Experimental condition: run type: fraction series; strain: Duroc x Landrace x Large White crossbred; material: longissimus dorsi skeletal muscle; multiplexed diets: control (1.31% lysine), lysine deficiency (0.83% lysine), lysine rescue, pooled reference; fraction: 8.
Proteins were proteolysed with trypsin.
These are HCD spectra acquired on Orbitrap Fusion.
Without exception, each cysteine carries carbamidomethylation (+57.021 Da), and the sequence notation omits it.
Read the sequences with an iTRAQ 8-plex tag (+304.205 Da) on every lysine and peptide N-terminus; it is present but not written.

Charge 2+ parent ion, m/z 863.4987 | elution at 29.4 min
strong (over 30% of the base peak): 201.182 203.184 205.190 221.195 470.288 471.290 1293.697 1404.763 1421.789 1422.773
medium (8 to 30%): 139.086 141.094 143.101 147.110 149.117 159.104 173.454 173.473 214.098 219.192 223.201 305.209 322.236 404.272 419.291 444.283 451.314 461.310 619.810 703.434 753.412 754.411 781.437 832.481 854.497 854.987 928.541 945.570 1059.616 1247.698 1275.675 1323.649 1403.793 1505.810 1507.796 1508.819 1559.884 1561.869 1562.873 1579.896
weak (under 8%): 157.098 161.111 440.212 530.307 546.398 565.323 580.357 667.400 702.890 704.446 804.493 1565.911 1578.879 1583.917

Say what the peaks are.
451.314: y1 +K, 580.357: y2 +E, 667.400: y3 +S, 781.437: y4 +N, 461.310: b1 +R, 703.434: b3 +IE, 832.481: b4 +E, 945.570: b5 +L, 1059.616: b6 +N, 530.307: b6++, 1275.675: b8 +SE, 1247.698: y8-H2O, 928.541: b5-NH3, 546.398: a2, 854.497: parent-H2O++, 854.987: parent-NH3++, 305.209: cleaved tag

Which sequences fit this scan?
RIEELNSEK, probability 99%

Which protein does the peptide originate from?
Glycogen debranching enzyme (A0A8D2C351), residues 386 to 394 (not unique: other genes encoding it, 36).

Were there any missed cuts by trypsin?
Yes, 1; the enzyme did not cut after R1.